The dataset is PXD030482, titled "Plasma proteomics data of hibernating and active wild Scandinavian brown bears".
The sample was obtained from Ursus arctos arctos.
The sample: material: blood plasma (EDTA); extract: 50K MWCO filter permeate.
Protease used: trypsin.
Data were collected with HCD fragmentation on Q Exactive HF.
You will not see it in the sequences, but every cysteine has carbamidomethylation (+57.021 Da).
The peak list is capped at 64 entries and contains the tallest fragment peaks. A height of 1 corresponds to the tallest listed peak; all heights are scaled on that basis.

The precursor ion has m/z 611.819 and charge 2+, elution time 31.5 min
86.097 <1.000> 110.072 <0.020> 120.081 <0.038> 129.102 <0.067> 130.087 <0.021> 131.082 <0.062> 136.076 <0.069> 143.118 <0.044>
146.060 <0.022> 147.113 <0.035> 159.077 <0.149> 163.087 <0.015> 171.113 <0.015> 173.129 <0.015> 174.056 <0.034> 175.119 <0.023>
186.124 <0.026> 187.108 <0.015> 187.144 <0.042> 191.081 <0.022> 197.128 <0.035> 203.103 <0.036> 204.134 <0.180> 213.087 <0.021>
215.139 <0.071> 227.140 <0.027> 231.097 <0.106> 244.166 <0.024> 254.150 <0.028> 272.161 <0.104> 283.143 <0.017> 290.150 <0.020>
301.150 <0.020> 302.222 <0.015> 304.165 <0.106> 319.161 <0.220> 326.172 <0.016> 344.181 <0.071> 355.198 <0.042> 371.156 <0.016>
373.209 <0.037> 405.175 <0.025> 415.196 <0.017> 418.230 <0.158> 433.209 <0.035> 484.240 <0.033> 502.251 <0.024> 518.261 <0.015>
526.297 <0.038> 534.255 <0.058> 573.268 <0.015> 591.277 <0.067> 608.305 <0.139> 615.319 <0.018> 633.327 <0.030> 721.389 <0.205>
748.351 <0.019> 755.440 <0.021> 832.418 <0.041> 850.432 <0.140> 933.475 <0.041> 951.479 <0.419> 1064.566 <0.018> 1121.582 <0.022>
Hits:
1) TGITELW(kyn)VDGK: fairly confident
Monoisotopic mass: 1221.6241 Da | Share of listed intensity explained: 90% | Backbone bonds with an ion: 10 of 10 | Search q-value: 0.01 | Observed mass: 1221.623 Da | Order not shown by the fragments: none
Fragment assignments:
86.10: imm L/I
951.48: y8
319.16: y3
721.39: y6
204.13: y2
418.23: y4
159.08: b2
850.43: y7
608.31: y5
304.17: internal-LW(kyn)
231.10: internal-TE
272.16: b3
344.18: internal-ITE
215.14: internal-IT
129.10: y1-H2O
591.28: y5-NH3
131.08: a2
534.26: internal-TELW(kyn)
143.12: internal-GI-CO
355.20: b4-H2O
187.14: internal-IT-CO
933.48: y8-H2O
832.42: y7-H2O
373.21: b4
203.10: internal-TE-CO
433.21: internal-ELW(kyn)
147.11: y1
197.13: internal-IT-H2O
484.24: b5-H2O
254.15: b3-H2O
186.12: y2-H2O
405.18: internal-W(kyn)VD
244.17: a3
502.25: b5
1121.58: y10
130.09: y1-NH3
213.09: internal-TE-H2O
290.15: internal-W(kyn)V
301.15: y3-H2O
1064.57: y9
415.20: internal-ELW(kyn)-H2O
326.17: internal-ITE-H2O
187.11: y2-NH3
518.26: internal-LW(kyn)VD
171.11: internal-GI